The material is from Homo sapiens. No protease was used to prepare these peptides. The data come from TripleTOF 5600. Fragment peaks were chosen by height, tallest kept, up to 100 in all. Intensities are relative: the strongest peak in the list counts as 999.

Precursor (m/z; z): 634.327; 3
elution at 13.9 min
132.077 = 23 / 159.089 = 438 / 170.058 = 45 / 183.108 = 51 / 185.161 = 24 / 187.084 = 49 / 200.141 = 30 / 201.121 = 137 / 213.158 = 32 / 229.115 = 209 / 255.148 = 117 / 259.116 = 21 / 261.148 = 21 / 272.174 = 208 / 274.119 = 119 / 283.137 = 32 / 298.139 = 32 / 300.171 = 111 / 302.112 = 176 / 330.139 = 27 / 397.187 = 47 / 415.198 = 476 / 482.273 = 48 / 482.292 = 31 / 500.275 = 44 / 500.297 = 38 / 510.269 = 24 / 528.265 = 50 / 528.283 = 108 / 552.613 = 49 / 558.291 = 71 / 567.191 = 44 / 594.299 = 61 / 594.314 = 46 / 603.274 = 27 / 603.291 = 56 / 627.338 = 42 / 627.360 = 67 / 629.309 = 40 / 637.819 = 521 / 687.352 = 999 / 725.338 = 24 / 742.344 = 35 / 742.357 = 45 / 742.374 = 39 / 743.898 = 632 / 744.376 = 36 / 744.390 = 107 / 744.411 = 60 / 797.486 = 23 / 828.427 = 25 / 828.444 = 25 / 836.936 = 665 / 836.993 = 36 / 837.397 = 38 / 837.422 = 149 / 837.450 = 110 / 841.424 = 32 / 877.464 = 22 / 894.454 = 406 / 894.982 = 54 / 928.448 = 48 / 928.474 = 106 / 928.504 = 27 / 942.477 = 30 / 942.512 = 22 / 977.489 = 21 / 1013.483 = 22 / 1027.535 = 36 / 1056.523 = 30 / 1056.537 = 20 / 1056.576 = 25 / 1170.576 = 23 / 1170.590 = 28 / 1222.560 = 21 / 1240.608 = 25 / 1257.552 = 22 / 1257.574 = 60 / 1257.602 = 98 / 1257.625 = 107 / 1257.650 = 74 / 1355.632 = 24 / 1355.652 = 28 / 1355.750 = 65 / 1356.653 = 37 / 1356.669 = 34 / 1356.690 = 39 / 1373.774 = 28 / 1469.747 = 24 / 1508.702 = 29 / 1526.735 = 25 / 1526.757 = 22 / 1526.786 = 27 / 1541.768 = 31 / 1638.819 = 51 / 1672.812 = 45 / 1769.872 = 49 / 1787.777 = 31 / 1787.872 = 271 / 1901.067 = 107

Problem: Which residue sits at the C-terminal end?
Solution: That is glycine (G).

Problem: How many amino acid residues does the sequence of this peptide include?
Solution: 16 residues.

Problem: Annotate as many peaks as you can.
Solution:
imm(W) 159.09
a2 201.12
internal LV 213.16
b2 229.12
internal WL-CO 272.17
internal DW-CO 274.12
internal WL 300.17
internal DW 302.11
internal SNQ 330.14
b3-H2O 397.19
b3 415.20
a4 500.30
b4-H2O 510.27
y9-H2O^2+ 528.27
b4 528.28
y14^3+ 558.29
y10^2+ 594.30
y5 603.29
b5 627.36
y11-NH3^2+ 629.31
y11^2+ 637.82
y12^2+ 687.35
y6-NH3 742.36
y13^2+ 743.90
y13^2+ isotope 744.39
y13^2+ isotope 744.41
b7 828.43
y14^2+ 836.94
y7-NH3 841.42
y15^2+ 894.45
y8-NH3 928.45
y9-NH3 1056.52
y10-NH3 1170.58
y11-NH3 1257.60
y12-H2O 1355.65
y12-H2O isotope 1356.65
y12-NH3 1356.67
y13-NH3 1469.75
y14 1672.81
y15-H2O 1769.87
y15 1787.87

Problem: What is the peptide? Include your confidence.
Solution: IDWLVSNQSVRNRQEG
Conf.: very high, 99%